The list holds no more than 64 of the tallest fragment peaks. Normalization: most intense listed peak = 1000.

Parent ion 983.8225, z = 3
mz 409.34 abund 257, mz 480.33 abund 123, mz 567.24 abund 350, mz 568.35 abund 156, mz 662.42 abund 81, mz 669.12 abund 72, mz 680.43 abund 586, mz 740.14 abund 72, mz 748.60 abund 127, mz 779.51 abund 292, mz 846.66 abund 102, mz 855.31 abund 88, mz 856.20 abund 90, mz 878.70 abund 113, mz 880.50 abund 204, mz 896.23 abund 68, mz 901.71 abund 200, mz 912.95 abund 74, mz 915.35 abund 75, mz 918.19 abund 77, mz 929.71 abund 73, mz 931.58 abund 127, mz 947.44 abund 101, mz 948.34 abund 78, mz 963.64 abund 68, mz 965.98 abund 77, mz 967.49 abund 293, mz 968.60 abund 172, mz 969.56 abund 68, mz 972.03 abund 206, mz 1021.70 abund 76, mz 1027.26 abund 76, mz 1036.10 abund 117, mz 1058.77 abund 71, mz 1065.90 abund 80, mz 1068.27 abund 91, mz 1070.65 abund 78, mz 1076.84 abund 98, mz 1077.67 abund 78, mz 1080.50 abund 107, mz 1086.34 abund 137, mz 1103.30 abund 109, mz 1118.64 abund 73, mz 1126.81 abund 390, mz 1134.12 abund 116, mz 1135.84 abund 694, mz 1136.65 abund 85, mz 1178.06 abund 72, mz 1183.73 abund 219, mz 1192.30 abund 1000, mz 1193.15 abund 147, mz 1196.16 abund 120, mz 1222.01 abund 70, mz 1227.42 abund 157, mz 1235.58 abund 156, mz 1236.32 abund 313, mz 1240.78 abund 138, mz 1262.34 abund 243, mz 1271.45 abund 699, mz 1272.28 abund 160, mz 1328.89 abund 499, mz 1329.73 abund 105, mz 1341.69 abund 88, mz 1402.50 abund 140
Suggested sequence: KQDFTYNEAVEVAITC[Carbamidomethyl]LSTVLSADFK (prob. 99%)
Mods: carbamidomethylation on C16; Chemical formula: C131H205N31O44S; Calculated monoisotopic mass: 2948.4477 Da; Mass error: -0.7 ppm; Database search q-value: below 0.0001
Peak assignments: 409.34 is y(3) +DFK; 480.33 is y(4) +A; 567.24 is y(5) +S; 680.43 is y(6) +L; 779.51 is y(7) +V; 880.50 is y(8) +T; 967.49 is y(9) +S; 1240.78 is y(11) +C[Carbamidomethyl]L; 1341.69 is y(12) +T; 748.60 is b(13)++; 855.31 is b(15)++ +IT; 1086.34 is b(19)++; 1135.84 is b(20)++ +V; 1192.30 is b(21)++ +L; 1235.58 is b(22)++ +S; 1271.45 is b(23)++ +A; 1328.89 is b(24)++ +D; 662.42 is y(6)-H2O; 918.19 is y(17)-H2O++; 846.66 is b(15)-H2O++; 1126.81 is b(20)-H2O++; 1262.34 is b(23)-H2O++; 1080.50 is y(10) or b(9)-NH3; 1402.50 is b(25)++ or y(25)-H2O++; 568.35 is y(5) isotope; 968.60 is y(9) isotope

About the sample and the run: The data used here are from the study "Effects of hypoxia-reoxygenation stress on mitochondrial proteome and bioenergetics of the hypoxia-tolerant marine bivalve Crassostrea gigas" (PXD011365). Taxonomy: Magallana gigas. Experimental condition: material: gill mitochondria; extract: phosphoprotein-enriched mitochondrial proteins. Protease for the digest: trypsin. Fragment masses are of low resolution, good to about 0.5 m/z.